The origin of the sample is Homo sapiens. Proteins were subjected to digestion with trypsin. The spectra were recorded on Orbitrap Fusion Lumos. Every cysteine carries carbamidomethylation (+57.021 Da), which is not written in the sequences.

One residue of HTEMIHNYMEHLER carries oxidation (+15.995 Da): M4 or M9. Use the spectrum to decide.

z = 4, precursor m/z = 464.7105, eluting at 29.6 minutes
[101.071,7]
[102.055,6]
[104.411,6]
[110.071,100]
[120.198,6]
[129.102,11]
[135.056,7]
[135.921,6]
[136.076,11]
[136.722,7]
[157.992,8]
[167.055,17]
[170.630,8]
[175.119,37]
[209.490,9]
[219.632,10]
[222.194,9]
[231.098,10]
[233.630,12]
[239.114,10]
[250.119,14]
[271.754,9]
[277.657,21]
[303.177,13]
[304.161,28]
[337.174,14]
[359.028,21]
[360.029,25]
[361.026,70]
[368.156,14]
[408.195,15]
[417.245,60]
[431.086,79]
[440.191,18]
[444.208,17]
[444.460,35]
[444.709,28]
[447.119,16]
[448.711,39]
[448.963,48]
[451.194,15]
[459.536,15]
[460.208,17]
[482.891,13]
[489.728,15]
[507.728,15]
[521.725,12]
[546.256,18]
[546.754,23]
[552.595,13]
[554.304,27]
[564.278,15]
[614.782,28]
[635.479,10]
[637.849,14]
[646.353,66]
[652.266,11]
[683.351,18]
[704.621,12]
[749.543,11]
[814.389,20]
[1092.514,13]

b(7)++ at 440.191, y(9)++ at 614.782 and y(6) at 814.389 will fit M4 but will not fit M9. The site of modification is M4; the peptide is HTEM(ox)IHNYMEHLER.

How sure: 99%
Fragment annotation:
- 110.071: imm. H
- 417.245: y(3)
- 448.963: prec-CH4SO++++ isotope
- 448.711: prec-CH4SO++++
- 175.119: y(1)
- 614.782: y(9)++
- 304.161: y(2)
- 554.304: y(4)
- 546.754: y(8)++ isotope
- 277.657: y(4)++
- 814.389: y(6)
- 440.191: b(7)++
- 683.351: y(5)
- 546.256: y(8)++
- 460.208: prec-H2O++++
- 564.278: b(5)-CH4SO
- 451.194: b(4)-CH4SO
- 368.156: b(3)
- 521.725: b(8)++
- 136.076: imm. Y
- 239.114: b(2)
- 102.055: imm. E